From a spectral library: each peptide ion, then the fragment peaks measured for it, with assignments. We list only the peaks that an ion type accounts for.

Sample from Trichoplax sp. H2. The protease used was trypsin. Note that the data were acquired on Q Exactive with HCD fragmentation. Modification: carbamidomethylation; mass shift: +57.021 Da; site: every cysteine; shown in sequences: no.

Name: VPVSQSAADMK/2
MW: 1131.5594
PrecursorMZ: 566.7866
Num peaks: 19
84.045 80 imm(Q-NH3)
84.081 412 imm(K-NH3)
101.071 62 imm(Q)
104.053 71 imm(M)
129.102 697 y1-H2O
130.086 199 y1-NH3
147.113 468 y1
169.133 999 a2
197.128 856 b2
278.153 679 y2
284.160 56 internal PVS
296.198 56 b3
393.179 60 y3
412.216 44 internal PVSQ
517.252 520 y10++
622.285 95 y6
837.377 664 y8
855.424 78 b9
936.437 281 y9
How sure: confident